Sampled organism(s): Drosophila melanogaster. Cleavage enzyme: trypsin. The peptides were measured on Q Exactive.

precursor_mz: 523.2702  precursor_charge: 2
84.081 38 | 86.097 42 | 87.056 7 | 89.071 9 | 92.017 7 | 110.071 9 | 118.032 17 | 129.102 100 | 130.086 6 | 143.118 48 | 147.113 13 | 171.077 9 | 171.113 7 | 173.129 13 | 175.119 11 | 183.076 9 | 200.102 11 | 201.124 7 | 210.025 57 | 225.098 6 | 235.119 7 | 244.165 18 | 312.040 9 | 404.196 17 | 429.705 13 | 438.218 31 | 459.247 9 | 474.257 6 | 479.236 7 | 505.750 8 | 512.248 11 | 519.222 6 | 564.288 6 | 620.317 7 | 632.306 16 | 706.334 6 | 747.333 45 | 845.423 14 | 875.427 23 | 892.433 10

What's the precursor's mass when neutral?
The neutral mass is 1044.526 Da, from (m/z − 1.00728) × 2.

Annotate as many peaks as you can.
147.113 [y1] | 244.165 [y2] | 404.196 [y3] | 519.222 [y4] | 632.306 [y5] | 747.333 [y6] | 875.427 [y7] | 438.218 [y7++] | 171.113 [b2] | 129.102 [y1-H2O] | 130.086 [y1-NH3] | 429.705 [y7-NH3++] | 143.118 [a2] | 84.081 [imm K-NH3] | 86.097 [imm L/I]

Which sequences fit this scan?
1. GIKDLDC(+57.02)PK | 99%

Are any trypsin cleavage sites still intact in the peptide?
Total missed: 1 (after K3).

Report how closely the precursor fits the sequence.
From the calculated m/z, 523.2710, an error of -1.5 ppm follows.

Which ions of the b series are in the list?
b2.

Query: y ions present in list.
y1, y2, y3, y4, y5, y6 and y7.